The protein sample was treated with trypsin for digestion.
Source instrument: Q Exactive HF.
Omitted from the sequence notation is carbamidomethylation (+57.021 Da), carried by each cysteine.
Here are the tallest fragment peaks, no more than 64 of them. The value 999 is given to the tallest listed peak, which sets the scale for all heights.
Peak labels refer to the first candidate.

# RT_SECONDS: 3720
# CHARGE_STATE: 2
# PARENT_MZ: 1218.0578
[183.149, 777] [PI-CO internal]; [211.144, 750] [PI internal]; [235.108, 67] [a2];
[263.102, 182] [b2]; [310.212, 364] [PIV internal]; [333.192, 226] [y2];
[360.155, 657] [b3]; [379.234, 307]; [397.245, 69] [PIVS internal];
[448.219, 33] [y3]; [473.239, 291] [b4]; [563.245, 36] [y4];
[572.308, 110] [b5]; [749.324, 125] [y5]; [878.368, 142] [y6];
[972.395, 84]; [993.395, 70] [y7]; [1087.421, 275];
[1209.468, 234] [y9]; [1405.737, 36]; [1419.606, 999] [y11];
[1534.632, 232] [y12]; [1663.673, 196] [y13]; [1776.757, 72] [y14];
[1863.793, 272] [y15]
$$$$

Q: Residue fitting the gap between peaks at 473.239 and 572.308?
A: For a gap of 99.069, the match is valine (V), with residue mass 99.068.

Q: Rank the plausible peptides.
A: DFPIVSIEDPLSEDEWDDWK (confident, 99%)

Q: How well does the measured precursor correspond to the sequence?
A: Theoretical m/z = 1218.0499, thus error = +6.5 ppm.

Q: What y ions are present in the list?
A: y2, y3, y4, y5, y6, y7, y9, y11, y12, y13, y14 and y15.